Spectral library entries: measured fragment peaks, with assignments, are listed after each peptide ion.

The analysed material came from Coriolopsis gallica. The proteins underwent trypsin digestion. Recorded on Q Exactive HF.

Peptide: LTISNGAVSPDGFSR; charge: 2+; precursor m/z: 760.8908
110.0714  114
120.0811  166 <Imm-F>
127.0385  88
129.1017  232
133.0430  89
136.0752  183
138.0550  95
169.1333  81
173.1281  81 <int. IS-CO>
175.1184  183 <y1+>
178.0523  201
187.1432  403 <a2+>
197.1277  283 <b2-H2O+>
201.1226  253 <int. IS>
210.0246  88
215.1382  426 <b2+>
243.1092  86 <int. NGA>
259.1003  92 <int. SNG>
310.2117  333 <b3-H2O+>
330.1389  95 <int. SNGA>
466.2410  798 <y4+>
494.2531  84
569.2964  127 <b6-NH3+>
673.3777  79
678.3202  514 <y6+>
735.3380  167
748.3445  94
765.3512  999 <y7+>
767.3529  104
844.4357  146
864.4182  816 <y8+>
928.4370  83
935.4608  269 <y9+>
992.4811  442 <y10+>
1002.5317  106
1089.5007  86 <y11-NH3+>
1106.5198  329 <y11+>
1176.5059  157
1193.5571  586 <y12+>
1306.6017  93
Reliability: secure